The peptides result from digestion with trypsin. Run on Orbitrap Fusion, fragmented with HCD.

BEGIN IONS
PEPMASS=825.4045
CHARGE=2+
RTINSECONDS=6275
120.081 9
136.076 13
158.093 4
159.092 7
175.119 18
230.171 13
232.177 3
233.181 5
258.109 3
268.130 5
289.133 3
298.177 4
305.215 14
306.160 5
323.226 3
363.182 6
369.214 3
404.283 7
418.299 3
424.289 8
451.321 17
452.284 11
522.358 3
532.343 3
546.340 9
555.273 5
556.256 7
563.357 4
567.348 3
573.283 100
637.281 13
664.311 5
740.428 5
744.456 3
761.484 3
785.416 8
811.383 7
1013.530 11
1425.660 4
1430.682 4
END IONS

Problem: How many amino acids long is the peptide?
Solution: Its length is 11 residues.

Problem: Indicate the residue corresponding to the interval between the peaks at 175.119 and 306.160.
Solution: Here the gap is 131.041, a match for methionine (M) with its residue mass of 131.040.

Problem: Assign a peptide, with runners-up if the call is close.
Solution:
* [+304.2071]-FFGEIDPSM[+15.9949]MR (firm, 98%)

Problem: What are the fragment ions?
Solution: 573.283 -> y5-64; 175.119 -> y1; 305.215 -> cleaved tag; 637.281 -> y5; 452.284 -> b1; 1013.530 -> b6; 120.081 -> imm F; 785.416 -> b4; 424.289 -> a1; 306.160 -> y2; 158.093 -> y1-17; 289.133 -> y2-17

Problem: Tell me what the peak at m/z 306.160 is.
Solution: For m/z 306.160, the assignment is y2: the last 2 residues (MR), charge 1+.

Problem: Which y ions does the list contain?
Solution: y1, y2 and y5.